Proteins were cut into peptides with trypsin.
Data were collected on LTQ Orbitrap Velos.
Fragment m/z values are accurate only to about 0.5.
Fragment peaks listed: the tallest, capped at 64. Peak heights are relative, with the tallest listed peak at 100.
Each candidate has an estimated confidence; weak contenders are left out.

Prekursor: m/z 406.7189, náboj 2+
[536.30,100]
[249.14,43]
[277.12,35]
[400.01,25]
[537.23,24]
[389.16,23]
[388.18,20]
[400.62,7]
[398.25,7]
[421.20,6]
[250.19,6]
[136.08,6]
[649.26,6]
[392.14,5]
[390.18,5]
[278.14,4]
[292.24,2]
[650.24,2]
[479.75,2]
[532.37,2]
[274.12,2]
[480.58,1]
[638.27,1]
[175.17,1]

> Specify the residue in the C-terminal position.
The residue is glycine (G).

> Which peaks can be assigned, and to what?
y(3) = 277.12 | b(4) = 536.30

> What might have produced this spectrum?
* FKFLSNG (0.95)

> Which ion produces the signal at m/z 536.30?
At m/z 536.30 the ion is b(4), which denotes the first 4 residues (FKFL), charge 1+.